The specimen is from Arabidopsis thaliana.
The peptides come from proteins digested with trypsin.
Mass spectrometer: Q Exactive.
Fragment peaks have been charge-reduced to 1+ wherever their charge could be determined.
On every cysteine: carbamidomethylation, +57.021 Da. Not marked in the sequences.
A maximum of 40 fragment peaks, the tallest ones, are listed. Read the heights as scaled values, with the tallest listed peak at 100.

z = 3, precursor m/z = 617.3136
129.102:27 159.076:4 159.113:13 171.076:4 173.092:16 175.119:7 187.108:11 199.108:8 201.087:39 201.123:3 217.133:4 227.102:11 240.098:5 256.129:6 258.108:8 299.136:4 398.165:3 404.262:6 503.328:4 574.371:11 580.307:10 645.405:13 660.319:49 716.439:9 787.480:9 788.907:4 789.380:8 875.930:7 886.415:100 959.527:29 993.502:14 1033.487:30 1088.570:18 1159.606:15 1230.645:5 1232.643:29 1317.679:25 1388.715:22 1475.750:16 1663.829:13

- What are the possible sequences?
  VSSTSASAAEGDAAAAVTRK
Assignment confidence: firm

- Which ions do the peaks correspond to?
  y(3) = 404.262, y(4) = 503.328, y(5) = 574.371, y(6) = 645.405, y(7) = 716.439, y(8) = 787.480, y(10) = 959.527, y(11) = 1088.570, y(12) = 1159.606, y(12)^2+ = 580.307, y(13) = 1230.645, y(14) = 1317.679, y(15) = 1388.715, y(16) = 1475.750, y(17)^2+ = 788.907, y(18) = 1663.829, y(19)^2+ = 875.930, b(2) = 187.108, y(1)-H2O = 129.102, b(3)-H2O = 256.129, a(2) = 159.113, internal AEG-H2O = 240.098, internal AEG = 258.108

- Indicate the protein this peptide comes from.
  UPF0540 protein At1g62000 (At1g62000, Q39168), residues 99 to 118 (shared; other genes: 2).

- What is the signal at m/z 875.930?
  m/z 875.930 is assigned as y(19)^2+, that is, the last 19 residues (SSTSASAAEGDAAAAVTRK), charge 2+.